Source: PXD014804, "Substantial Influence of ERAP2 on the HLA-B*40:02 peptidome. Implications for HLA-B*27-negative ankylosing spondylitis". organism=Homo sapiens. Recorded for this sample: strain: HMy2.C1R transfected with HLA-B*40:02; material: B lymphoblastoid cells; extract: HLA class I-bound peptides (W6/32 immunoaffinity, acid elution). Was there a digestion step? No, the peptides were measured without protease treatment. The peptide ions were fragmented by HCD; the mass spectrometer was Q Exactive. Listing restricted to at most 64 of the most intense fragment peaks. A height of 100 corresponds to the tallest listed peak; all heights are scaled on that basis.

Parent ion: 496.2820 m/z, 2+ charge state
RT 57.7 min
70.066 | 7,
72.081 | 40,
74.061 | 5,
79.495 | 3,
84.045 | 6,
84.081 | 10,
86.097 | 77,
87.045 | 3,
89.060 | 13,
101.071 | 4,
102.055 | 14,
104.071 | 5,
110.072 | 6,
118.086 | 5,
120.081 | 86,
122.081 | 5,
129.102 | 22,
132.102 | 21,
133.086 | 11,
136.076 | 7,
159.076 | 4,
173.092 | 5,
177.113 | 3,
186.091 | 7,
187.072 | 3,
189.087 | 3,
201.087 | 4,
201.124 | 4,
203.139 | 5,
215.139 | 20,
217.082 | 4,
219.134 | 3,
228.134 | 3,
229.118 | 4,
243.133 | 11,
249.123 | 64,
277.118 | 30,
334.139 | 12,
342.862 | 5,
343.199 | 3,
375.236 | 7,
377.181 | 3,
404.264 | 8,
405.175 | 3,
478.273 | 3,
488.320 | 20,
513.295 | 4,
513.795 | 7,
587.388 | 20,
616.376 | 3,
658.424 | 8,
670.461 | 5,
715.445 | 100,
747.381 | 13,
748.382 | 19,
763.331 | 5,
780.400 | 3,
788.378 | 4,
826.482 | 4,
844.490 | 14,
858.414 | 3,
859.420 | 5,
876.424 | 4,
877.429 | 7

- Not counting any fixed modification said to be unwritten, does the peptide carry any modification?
  No, nothing to report.

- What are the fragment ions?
  118.086: y1, 219.134: y2, 375.236: y3, 488.320: y4, 587.388: y5, 658.424: y6, 715.445: y7, 844.490: y8, 277.118: b2, 334.139: b3, 405.175: b4, 201.124: y2-H2O, 826.482: y8-H2O, 249.123: a2, 377.181: a4, 159.076: internal-EG-CO, 187.072: internal-EG, 228.134: internal-GAV, 72.081: imm. V, 74.061: imm. T, 84.045: imm. E-H2O, 86.097: imm. L/I, 102.055: imm. E, 120.081: imm. F

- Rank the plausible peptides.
  FEGAVIRTV, high, 99%

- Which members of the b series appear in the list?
  b2, b3 and b4.

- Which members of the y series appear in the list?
  y1, y2, y3, y4, y5, y6, y7 and y8.